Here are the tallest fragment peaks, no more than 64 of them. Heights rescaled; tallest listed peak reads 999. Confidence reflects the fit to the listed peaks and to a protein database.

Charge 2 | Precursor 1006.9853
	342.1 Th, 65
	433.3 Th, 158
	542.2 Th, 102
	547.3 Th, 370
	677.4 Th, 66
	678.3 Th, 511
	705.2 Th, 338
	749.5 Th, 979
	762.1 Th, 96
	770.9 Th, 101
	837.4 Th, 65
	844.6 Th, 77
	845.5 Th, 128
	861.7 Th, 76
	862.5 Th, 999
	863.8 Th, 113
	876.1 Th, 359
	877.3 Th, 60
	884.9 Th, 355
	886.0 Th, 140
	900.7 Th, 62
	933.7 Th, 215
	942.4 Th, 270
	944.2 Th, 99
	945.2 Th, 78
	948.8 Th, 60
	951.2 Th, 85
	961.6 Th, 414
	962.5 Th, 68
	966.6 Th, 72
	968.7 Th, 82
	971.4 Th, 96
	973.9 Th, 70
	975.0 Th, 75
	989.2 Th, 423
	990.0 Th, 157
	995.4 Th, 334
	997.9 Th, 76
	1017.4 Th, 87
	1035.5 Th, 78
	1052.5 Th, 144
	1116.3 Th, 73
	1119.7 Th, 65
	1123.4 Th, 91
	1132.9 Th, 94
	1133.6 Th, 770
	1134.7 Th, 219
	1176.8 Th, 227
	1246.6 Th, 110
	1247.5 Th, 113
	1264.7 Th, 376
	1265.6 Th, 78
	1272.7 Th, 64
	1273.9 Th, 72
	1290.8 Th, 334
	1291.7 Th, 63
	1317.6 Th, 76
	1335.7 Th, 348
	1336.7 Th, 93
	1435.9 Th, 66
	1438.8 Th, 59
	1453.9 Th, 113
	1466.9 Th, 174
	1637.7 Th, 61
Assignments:
433.3	y2 +GK[TMT6plex]
547.3	y3 +N
678.3	y4 +M
749.5	y5 +A
862.5	y6 +L
961.6	y7 +V
1119.7	y9 +GT
1176.8	y10 +G
1290.8	y11 +N
1453.9	y12 +Y
770.9	y13++ +S
884.9	y15++ +PM
342.1	b3 +[Acetyl]-SDP
837.4	b7
951.2	b9 +GG
1052.5	b10 +T
1264.7	b12 +VL
1335.7	b13 +A
1466.9	b14 +M
1637.7	b16 +NG
844.6	y6-H2O
845.5	y6-NH3
1272.7	y11-H2O
1273.9	y11-NH3
1435.9	y12-H2O
762.1	y13-H2O++
933.7	y16-H2O++
542.2	b5-H2O
705.2	b6-H2O
1035.5	b10-NH3
1133.6	b11-H2O
1246.6	b12-H2O
1247.5	b12-NH3
1317.6	b13-H2O
1438.8	a14
997.9	prec-H2O++
962.5	y7 isotope
1134.7	b11-H2O isotope
1265.6	b12 isotope
1291.7	y11 isotope
1336.7	b13 isotope
Best match: [Acetyl]-SDPMSYNGGTVLAMNGK[TMT6plex], probability 0.99
Mods: acetylation on the N-terminus and a TMT 6/10/11-plex tag on K17
Elemental formula: C82[13C]4H138N21[15N]O29S2
Calculated monoisotopic mass: 2011.9546 Da
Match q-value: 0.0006
From protein: Proteasome subunit beta type-3 (PAPYR_2244, A0ABQ8UPX2)
Stretches of unproven order: S1-D2

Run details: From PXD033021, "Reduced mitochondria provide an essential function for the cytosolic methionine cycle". The sample was prepared from Paratrimastix pyriformis. The protein sample was treated with trypsin for digestion. Precursors were fragmented using CID; instrument: Orbitrap Fusion. MS2 resolution: low (0.5 m/z tolerance).